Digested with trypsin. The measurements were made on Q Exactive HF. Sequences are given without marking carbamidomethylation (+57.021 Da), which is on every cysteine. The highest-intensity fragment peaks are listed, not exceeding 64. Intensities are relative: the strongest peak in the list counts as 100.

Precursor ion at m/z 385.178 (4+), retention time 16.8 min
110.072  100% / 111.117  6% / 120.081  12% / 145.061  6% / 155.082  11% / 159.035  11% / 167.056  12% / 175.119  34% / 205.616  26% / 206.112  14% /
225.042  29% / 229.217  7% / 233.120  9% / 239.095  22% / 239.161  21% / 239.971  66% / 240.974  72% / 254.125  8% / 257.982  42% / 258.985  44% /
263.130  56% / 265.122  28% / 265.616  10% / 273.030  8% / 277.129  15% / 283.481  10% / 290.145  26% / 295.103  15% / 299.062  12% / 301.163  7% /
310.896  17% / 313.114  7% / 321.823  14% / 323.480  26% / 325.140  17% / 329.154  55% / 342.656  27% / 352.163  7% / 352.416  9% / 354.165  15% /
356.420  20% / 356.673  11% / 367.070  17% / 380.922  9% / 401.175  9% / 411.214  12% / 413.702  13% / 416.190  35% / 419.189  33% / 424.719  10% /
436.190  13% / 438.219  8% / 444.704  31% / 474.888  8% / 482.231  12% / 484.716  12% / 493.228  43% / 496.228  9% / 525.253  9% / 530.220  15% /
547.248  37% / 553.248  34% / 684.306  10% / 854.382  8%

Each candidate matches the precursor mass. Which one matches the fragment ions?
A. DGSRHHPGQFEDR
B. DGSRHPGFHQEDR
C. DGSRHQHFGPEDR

The peptide is DGSRHPGFHQEDR (B). The b and y ion matches total 9 for A, 16 for B and 9 for C.

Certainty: near certain
Fragment ions:
| m/z | ion |
|---|---|
| 110.072 | immonium H |
| 120.081 | immonium F |
| 145.061 | a2 |
| 155.082 | int(PG) |
| 175.119 | y1 |
| 265.122 | y4-H2O++ |
| 265.616 | y4-NH3++ |
| 277.129 | b5++ |
| 290.145 | y2 |
| 301.163 | int(GSR) |
| 329.154 | y8+++ |
| 342.656 | y5++ |
| 354.165 | b7++ |
| 356.420 | y12++++ |
| 356.673 | y12++++ 13C |
| 380.922 | precursor-NH3++++ |
| 401.175 | y3-H2O |
| 416.190 | b4 |
| 419.189 | y3 |
| 436.190 | y7-NH3++ |
| 438.219 | int(GSRH) |
| 444.704 | y7++ |
| 474.888 | y12+++ |
| 484.716 | y8-NH3++ |
| 493.228 | y8++ |
| 496.228 | b9++ |
| 525.253 | a5 |
| 530.220 | y4-NH3 |
| 547.248 | y4 |
| 553.248 | b5 |
| 684.306 | y5 |
| 854.382 | b8 |